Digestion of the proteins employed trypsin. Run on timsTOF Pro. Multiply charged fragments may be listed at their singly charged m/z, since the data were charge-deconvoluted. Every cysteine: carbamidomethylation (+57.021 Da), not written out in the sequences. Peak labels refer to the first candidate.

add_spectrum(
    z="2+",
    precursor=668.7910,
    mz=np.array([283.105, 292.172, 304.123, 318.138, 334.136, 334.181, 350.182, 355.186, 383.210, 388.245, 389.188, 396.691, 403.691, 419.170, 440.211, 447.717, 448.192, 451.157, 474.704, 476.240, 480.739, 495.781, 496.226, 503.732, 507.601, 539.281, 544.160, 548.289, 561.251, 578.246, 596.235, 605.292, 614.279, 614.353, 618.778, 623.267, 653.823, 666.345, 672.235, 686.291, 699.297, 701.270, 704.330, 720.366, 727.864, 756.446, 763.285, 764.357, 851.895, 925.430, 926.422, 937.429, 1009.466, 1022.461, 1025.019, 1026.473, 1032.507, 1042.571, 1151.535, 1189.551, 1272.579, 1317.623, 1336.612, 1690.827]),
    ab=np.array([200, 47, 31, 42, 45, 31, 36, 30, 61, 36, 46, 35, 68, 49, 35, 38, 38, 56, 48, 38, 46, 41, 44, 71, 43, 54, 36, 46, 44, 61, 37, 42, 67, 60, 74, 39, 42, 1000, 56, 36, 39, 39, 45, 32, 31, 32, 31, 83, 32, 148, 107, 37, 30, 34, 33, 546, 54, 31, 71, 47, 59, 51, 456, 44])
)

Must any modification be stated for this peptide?
Modified: yes (oxidation on M1).

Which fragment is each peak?
* 383.210 = y3
* 666.345 = y5
* 925.430 = y8
* 1026.473 = y9
* 1189.551 = y10
* 764.357 = y6-NH3
* 1009.466 = y9-NH3
* 451.157 = b4-H2O

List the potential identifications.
{"M[+15.9949]YTGSDPWAHR": "98%"}

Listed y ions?
y3, y5, y8, y9 and y10.

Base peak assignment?
The peak at m/z 666.345 is the ion y5, which here means the last 5 residues (PWAHR), charge 1+.

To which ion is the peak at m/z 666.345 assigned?
At m/z 666.345: y5, corresponding to the last 5 residues (PWAHR), charge 1+.